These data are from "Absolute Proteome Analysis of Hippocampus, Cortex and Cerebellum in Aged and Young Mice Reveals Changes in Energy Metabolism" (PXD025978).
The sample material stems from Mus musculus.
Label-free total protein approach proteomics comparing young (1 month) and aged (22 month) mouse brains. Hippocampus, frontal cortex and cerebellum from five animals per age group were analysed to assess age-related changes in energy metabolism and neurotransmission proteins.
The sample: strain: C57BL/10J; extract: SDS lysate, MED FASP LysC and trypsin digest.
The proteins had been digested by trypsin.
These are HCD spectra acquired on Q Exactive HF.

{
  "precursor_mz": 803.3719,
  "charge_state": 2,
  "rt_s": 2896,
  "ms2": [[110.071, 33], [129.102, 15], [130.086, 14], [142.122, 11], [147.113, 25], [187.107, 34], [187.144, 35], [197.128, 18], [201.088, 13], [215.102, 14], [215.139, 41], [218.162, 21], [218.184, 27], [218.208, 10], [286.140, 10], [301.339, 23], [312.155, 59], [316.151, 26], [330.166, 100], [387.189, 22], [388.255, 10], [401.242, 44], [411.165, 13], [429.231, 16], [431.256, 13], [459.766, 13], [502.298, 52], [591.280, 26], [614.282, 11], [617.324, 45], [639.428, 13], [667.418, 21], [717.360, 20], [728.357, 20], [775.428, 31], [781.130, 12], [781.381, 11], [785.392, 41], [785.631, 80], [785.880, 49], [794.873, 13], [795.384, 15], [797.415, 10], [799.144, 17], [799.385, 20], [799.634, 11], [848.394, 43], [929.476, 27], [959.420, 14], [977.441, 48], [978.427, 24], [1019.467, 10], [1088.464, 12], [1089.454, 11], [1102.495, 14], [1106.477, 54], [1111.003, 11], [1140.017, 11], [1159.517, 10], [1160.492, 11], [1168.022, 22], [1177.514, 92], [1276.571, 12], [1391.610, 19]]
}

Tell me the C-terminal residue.
K = lysine.

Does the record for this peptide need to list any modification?
Yes, the following: deamidation on N10.

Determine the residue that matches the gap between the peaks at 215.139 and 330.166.
The spacing of 115.027 matches aspartate (D), whose residue mass is 115.027.

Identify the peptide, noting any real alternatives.
LTDVAEECQN[+0.9840]NQLK, 95%

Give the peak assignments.
y1-H2O 129.102, y1-NH3 130.086, y1 147.113, internal DV-CO 187.107, a2 187.144, b2-H2O 197.128, internal AE 201.088, internal DV 215.102, b2 215.139, internal DVA 286.140, b3-H2O 312.155, internal TDV 316.151, b3 330.166, internal TDVA 387.189, y3 388.255, b4 429.231, y4 502.298, y5 617.324, y6-NH3 728.357, y7 848.394, y8-H2O 959.420, y8 977.441, y9-H2O 1088.464, y9-NH3 1089.454, y9 1106.477, y10-NH3 1160.492, y10 1177.514, y11 1276.571, y12 1391.610